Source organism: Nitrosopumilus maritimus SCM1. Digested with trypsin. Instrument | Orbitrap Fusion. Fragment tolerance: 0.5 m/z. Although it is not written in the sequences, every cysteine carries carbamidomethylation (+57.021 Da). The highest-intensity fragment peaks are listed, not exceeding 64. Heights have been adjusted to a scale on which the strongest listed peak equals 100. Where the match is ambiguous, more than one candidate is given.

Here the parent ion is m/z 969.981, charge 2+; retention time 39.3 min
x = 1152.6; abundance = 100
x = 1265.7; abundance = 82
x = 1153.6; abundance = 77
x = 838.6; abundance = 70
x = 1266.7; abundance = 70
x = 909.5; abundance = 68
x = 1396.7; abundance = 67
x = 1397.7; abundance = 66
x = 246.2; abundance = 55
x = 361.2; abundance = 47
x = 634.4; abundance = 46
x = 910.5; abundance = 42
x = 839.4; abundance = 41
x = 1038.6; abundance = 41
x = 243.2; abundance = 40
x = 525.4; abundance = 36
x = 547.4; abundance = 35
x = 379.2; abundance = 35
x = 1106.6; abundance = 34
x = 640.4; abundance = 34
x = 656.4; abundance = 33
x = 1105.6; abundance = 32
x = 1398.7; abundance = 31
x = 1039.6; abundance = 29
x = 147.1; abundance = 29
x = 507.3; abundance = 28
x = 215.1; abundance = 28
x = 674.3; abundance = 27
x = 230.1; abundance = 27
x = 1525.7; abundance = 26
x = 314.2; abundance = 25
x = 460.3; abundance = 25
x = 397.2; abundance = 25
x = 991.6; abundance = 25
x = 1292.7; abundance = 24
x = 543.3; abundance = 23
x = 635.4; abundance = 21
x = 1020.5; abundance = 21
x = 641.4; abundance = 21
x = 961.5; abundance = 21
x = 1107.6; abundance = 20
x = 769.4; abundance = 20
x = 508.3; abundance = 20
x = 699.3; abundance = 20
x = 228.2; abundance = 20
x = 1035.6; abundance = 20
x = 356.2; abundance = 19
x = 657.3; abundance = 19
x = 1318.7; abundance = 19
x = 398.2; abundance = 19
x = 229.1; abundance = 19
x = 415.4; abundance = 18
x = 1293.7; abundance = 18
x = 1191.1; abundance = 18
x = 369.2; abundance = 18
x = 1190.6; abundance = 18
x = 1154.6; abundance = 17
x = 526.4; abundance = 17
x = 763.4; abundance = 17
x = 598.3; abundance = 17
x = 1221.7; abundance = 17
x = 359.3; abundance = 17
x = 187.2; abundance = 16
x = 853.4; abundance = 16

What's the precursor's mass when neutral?
Taking the proton mass 1.00728 off the m/z and then multiplying by 2 gives 1937.947 Da.

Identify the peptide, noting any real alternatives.
ELATQMLNEAGFSSVDVK (confidence 99%)

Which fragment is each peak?
y1 147.1 | a2 215.1 | y2-H2O 228.2 | b2 243.2 | y2 246.2 | b3 314.2 | y3 361.2 | b4-H2O 397.2 | b4 415.4 | y4 460.3 | b5-H2O 525.4 | b5 543.3 | y5 547.4 | y6 634.4 | y6 isotope 635.4 | b6 674.3 | y13^2 699.3 | b7-H2O 769.4 | y8 838.6 | y8 isotope 839.4 | y9 909.5 | y9 isotope 910.5 | y10-H2O 1020.5 | y10 1038.6 | y10 isotope 1039.6 | y11 1152.6 | y11 isotope 1153.6 | y12 1265.7 | y12 isotope 1266.7 | y13 1396.7 | y13 isotope 1397.7

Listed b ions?
b2, b3, b4, b5 and b6.

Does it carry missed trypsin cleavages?
No missed sites.

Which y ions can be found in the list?
y1, y2, y3, y4, y5, y6, y8, y9, y10, y11, y12 and y13.

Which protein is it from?
Methyltransferase type 11 (Nmar_1457, A9A3U1), residues 312 to 329.